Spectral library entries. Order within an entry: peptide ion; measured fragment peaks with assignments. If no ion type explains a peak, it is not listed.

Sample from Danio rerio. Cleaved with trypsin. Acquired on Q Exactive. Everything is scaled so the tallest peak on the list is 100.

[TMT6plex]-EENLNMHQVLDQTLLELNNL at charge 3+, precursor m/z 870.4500
110.072	49	imm. H
228.135	10	y2-H2O
229.119	5	y2-NH3
230.171	6	tag ion
243.135	7	internal-LE
266.126	6	internal-HQ
343.161	9	y3-NH3
549.268	18	b7++
602.299	10	b3
613.297	100	b8++
662.831	52	b9++
715.386	7	b4
719.375	22	b10++
719.874	24	b10++ isotope
776.886	34	b11++
829.425	48	b5
840.915	10	b12++
882.435	24	b13-H2O++
891.439	7	b13++
960.466	51	b6
1097.522	21	b7
Chance of being right: 99%

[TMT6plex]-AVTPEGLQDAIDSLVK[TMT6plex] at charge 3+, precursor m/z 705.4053
230.170	28	tag ion
244.093	19	internal-QD
284.125	11	internal-PEG
376.276	76	y1
475.344	100	y2
501.324	54	b3
675.462	12	y4
727.419	53	b5
784.441	82	b6
790.489	17	y5
897.523	48	b7
1140.612	14	b9
1211.643	13	b10
Chance of being right: 99%

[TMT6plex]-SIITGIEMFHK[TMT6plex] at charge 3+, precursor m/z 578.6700
102.056	12	imm. E
104.054	10	imm. M
110.072	70	imm. H
120.081	80	imm. F
230.170	80	tag ion
257.171	15	y2++
317.203	29	b1
376.275	100	y1
402.293	16	a2
430.286	85	b2
513.335	56	y2
543.371	49	b3
644.419	34	b4
660.403	29	y3
683.432	9	b5-H2O
701.441	92	b5
791.443	13	y4
814.524	30	b6
943.566	37	b7
Chance of being right: 99%